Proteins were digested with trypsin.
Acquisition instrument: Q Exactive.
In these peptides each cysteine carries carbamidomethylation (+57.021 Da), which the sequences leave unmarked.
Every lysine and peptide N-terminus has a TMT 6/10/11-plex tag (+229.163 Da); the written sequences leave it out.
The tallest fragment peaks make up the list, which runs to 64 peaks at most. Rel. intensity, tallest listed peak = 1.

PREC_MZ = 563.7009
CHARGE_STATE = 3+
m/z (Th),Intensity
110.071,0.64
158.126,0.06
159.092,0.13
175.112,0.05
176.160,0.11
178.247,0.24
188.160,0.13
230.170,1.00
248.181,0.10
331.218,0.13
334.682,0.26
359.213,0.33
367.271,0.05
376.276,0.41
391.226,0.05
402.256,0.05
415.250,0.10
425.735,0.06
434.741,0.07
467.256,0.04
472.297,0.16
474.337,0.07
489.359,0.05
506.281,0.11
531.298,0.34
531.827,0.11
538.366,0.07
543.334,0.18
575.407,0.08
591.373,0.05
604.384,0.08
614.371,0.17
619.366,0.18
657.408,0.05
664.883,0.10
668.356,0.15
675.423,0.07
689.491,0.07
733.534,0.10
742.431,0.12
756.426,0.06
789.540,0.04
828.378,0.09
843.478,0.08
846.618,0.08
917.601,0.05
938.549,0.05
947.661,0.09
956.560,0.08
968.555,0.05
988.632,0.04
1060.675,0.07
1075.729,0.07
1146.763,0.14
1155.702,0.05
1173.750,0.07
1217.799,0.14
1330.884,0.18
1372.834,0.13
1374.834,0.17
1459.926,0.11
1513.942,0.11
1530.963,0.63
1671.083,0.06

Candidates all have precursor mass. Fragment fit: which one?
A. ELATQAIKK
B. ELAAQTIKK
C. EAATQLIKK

B, i.e. ELAAQTIKK. b and y ions matched to peaks: 13 for A, 19 for B and 9 for C.

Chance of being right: 99%
Annotation:
  230.17 whole tag
  376.28 y1
  359.21 b1
  543.33 b3
  1330.88 y8
  614.37 b4
  472.30 b2
  1146.76 y6
  1217.80 y7
  331.22 a1
  742.43 b5
  733.53 y2
  947.66 y4
  846.62 y3
  956.56 b7
  843.48 b6
  474.34 y4++
  1075.73 y5
  538.37 y5++
  367.27 y2++
  657.41 b8++
  938.55 b7-H2O